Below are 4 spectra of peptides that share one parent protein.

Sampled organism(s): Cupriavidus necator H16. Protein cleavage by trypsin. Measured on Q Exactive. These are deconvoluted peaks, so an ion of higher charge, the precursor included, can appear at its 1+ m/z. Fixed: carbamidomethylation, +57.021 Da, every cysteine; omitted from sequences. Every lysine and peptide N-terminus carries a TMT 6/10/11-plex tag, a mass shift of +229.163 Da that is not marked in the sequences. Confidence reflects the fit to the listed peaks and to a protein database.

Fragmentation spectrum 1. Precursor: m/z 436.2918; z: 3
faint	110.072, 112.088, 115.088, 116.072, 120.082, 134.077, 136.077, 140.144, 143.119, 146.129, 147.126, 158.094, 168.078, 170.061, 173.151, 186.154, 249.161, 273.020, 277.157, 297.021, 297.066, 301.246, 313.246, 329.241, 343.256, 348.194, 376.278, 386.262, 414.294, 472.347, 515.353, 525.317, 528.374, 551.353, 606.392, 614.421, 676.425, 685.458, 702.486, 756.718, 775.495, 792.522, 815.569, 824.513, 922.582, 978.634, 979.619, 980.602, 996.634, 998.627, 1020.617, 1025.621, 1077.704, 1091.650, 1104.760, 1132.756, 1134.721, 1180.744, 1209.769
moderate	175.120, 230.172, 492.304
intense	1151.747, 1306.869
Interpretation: VYLAVKR [confident]
Ion assignments:
112.088 → imm. R-NH3
136.077 → imm. Y
158.094 → y1-NH3
175.120 → y1
230.172 → whole tag
301.246 → a1
329.241 → b1
348.194 → int. YLA
492.304 → b2
515.353 → y2-NH3
528.374 → int. AVK
614.421 → y3-NH3
676.425 → b4
685.458 → y4-NH3
702.486 → y4
775.495 → b5
815.569 → y5
978.634 → y6
1104.760 → a6
1132.756 → b6
1306.869 → p

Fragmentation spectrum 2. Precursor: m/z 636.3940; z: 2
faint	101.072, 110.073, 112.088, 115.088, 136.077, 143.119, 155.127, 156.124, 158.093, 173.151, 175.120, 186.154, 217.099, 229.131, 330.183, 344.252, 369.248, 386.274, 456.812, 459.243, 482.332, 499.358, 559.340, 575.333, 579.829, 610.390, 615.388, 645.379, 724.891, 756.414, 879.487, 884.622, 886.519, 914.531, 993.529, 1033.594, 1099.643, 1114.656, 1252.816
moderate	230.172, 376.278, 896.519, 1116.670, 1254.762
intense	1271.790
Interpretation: RLQPGDK [probable]
Ion assignments:
101.072 → imm. Q
112.088 → imm. R-NH3
230.172 → whole tag
376.278 → y1
386.274 → b1
482.332 → b2-NH3
499.358 → b2
610.390 → b3-NH3
645.379 → y4
756.414 → y5-NH3
879.487 → b6-NH3
886.519 → y6
896.519 → b6
1271.790 → p

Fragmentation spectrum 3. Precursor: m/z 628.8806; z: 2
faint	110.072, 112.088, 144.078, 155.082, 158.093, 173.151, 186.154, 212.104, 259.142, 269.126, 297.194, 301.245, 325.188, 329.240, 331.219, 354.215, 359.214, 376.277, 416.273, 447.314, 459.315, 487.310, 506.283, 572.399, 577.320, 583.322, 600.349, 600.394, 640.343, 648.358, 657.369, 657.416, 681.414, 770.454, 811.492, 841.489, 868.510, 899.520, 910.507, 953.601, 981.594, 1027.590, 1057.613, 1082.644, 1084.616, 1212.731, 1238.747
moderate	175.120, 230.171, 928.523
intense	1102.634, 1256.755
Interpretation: VSALGPGGLTR [confident]
Ion assignments:
112.088 → imm. R-NH3
158.093 → y1-NH3
175.120 → y1
212.104 → int. GPG
230.171 → whole tag
259.142 → y2-NH3
269.126 → int. GPGG
301.245 → a1
325.188 → int. LGPG
329.240 → b1
416.273 → b2
459.315 → a3
487.310 → b3
572.399 → a4
583.322 → y6-NH3
600.349 → y6
600.394 → b4
640.343 → y7-NH3
657.369 → y7
657.416 → b5
770.454 → y8
811.492 → b7
841.489 → y9
868.510 → b8
910.507 → y10-H2O
928.523 → y10
953.601 → a9
981.594 → b9
1082.644 → b10
1256.755 → p

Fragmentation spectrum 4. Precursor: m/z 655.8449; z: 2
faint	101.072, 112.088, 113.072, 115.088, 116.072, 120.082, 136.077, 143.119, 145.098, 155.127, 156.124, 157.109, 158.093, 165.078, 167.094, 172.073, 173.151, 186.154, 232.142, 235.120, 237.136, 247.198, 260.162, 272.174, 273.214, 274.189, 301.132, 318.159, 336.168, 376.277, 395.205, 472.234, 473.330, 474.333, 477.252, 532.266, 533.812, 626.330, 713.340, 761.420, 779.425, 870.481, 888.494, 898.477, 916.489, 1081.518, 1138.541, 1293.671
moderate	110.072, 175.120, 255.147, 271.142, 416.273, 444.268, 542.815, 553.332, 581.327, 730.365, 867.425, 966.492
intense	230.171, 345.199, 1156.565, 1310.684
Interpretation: DVHPTHYGR [confident]
Ion assignments:
110.072 → imm. H
112.088 → imm. R-NH3
136.077 → imm. Y
157.109 → y1-H2O
158.093 → y1-NH3
175.120 → y1
230.171 → whole tag
232.142 → y2
235.120 → int. HP
237.136 → int. VH
301.132 → int. HY
318.159 → int. HPT-H2O
336.168 → int. HPT
345.199 → b1
395.205 → y3
416.273 → a2
444.268 → b2
532.266 → y4
553.332 → a3
581.327 → b3
713.340 → y6-NH3
730.365 → y6
761.420 → b5-H2O
779.425 → b5
867.425 → y7
888.494 → a6
898.477 → b6-H2O
916.489 → b6
966.492 → y8
1310.684 → p

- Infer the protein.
  DNA-directed RNA polymerase subunit beta (rpoB, Q0K606).

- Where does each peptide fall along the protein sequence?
  VSALGPGGLTR (534-544), DVHPTHYGR (553-561), VYLAVKR (1071-1077), RLQPGDK (1078-1084).

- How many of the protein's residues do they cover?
  34 of 1368 residues (2%).